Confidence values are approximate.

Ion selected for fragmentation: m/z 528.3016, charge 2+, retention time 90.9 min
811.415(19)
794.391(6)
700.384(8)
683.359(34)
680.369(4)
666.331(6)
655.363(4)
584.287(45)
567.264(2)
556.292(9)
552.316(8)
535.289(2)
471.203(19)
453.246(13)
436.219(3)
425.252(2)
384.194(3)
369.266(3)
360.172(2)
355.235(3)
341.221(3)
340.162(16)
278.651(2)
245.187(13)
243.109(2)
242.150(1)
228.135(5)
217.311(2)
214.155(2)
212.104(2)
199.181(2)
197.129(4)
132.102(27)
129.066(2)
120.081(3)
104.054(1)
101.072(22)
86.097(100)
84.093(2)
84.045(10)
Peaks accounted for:
- imm. Q-NH3, 84.045
- imm. L/I, 86.097
- imm. Q, 101.072
- imm. M, 104.054
- y(1)+, 132.102
- PN internal, 212.104
- QI-CO internal, 214.155
- VQ internal, 228.135
- QI internal, 242.150
- NQ internal, 243.109
- y(2)+, 245.187
- PNQ internal, 340.162
- QIV internal, 341.221
- y(3)-H2O+, 355.235
- PNQI internal, 453.246
- b(4)+, 471.203
- PNQIV internal, 552.316
- a(5)+, 556.292
- b(5)-NH3+, 567.264
- b(5)+, 584.287
- a(6)+, 655.363
- b(6)-NH3+, 666.331
- b(6)+, 683.359
- b(7)-NH3+, 794.391
- b(7)+, 811.415
Assignment: MPNQIVQIL
Reliability: 99%
Mods: none; Molecular formula: C47H82N12O13S; Monoisotopic mass: 1054.5845 Da; Share of listed intensity explained: 89%; Cleavages seen: 5 of 8; Source protein: RNA 5'-monophosphate methyltransferase (BCDIN3D, Q7Z5W3); Position in protein: 230-238; Neutral mass: 1054.589 Da; Order taken from the database: M1-Q4

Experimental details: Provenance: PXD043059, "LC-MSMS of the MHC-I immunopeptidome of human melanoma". The sample originates from Homo sapiens. The peptides under study were measured in the absence of a protease digestion step. The mass spectrometer was orbitrap.